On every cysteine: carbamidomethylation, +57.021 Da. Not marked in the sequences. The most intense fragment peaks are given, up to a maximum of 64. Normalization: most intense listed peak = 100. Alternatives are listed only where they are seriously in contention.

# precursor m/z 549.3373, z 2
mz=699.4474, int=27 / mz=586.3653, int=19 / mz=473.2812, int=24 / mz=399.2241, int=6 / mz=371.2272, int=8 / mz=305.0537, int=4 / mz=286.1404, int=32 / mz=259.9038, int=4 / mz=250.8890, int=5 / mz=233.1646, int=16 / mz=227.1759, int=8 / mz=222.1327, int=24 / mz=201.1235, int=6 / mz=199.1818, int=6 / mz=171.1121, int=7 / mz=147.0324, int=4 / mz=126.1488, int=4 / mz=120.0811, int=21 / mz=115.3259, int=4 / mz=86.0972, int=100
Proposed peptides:
  LGDILILQGR (very high)
Modifications: none; Theoretical neutral mass: 1096.6604 Da; Intensity explained: 72%; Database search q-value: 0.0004; Protein match: Translation elongation factor IF5A C-terminal domain-containing protein (SMACR_01601, A0A8S8ZZ67); Protein's organism: Sordaria macrospora; Measured neutral mass: 1096.660 Da; Residues whose order the peaks leave open: L1-G2, L7-R10
Assignments: 86.0972: imm. L/I | 286.1404: b3 | 699.4474: y6 | 473.2812: y4 | 586.3653: y5 | 371.2272: a4 | 227.1759: int(IL) | 171.1121: b2 | 399.2241: b4 | 199.1818: int(IL-28)

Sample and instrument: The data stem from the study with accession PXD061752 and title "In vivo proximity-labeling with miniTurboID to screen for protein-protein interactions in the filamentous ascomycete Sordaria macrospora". The sample material stems from Sordaria macrospora. Conditions of this sample: material: mycelium, biotin affinity-enriched proteins; medium: Biomalt maize medium. enzyme=trypsin. The instrument in this experiment was Q Exactive HF. Fragment m/z values are singly charged equivalents where a charge could be assigned, and as recorded otherwise.